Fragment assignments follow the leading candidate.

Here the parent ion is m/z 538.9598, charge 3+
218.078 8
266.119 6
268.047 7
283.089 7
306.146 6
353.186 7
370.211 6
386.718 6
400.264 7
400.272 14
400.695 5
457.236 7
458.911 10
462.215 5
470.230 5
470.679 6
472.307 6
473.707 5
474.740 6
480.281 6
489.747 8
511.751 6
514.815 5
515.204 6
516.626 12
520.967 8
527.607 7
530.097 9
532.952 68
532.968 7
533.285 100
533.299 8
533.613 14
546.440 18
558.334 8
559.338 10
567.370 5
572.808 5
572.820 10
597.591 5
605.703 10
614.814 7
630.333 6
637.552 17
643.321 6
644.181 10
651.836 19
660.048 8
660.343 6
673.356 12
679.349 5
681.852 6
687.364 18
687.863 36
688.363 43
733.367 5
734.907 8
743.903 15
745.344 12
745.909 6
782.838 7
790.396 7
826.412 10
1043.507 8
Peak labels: 400.264 y3; 558.334 y5; 673.356 y6; 386.718 y7^2+; 572.808 y10^2+; 651.836 y12^2+; 687.364 y13^2+; 743.903 y14^2+; 370.211 b4; 614.814 y11-NH3^2+; 643.321 y12-NH3^2+; 734.907 y14-H2O^2+; 353.186 b4-NH3; 826.412 b8-NH3; 532.952 prec-H2O^3+; 533.285 prec-NH3^3+
Top hit: QLAGTRESVDSAKPR - 0.99
Error: +5.6 ppm; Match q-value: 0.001; From protein: Vasopressin-neurophysin 2-copeptin (Avp, P35455); Position in protein: 152-166; Protein's organism: Mus musculus; Neutral mass: 1613.858 Da; Residues the ladder does not order: R6-S8, S11-A12, K13-R15

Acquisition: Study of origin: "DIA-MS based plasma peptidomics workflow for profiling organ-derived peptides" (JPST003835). The sample comes from Mus musculus. Conditions of this sample: material: plasma; extract: endogenous peptide extract. The peptides under study were measured in the absence of a protease digestion step. Analysis was carried out on timsTOF HT.